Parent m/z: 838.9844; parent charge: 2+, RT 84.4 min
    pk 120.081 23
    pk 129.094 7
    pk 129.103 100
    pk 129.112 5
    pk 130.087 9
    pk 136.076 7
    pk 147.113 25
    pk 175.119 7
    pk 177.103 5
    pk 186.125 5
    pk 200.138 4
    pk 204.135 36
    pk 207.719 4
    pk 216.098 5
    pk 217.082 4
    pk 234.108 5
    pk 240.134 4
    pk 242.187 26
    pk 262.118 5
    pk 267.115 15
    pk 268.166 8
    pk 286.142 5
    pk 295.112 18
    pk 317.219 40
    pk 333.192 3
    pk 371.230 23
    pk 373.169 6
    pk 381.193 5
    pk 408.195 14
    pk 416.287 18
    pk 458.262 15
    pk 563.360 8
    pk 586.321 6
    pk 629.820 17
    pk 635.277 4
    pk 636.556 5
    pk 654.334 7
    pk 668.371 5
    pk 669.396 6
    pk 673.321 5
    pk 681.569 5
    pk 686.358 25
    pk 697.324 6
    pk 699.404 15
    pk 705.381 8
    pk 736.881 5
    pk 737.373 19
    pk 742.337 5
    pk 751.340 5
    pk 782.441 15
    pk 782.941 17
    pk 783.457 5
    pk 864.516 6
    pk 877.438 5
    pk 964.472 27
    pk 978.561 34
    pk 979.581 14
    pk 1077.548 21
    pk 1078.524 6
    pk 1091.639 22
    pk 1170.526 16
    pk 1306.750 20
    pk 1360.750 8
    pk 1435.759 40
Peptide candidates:
* LKESGAINTSLFVLGK (0.99)
PTMs: none; Formula: C76H129N19O23; Precursor mass error: +2.0 ppm; Explained intensity: 55%; Backbone bonds with an ion: 12 of 15; Measured neutral mass: 1675.954 Da; Residues whose order the peaks leave open: G5-A6, T9-L11
Peaks accounted for:
147.113	y1
204.135	y2
317.219	y3
416.287	y4
563.360	y5
864.516	y8
978.561	y9
1091.639	y10
1306.750	y13
782.441	y15(2+)
242.187	b2
371.230	b3
458.262	b4
586.321	b6
699.404	b7
1360.750	b13
129.103	y1-H2O
130.087	y1-NH3
186.125	y2-H2O
216.098	int(NT)
217.082	int(ES)
120.081	imm(F)
782.941	y15(2+) 13C

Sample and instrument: Species of origin: Homo sapiens. enzyme=trypsin. The peptide ions were fragmented by HCD.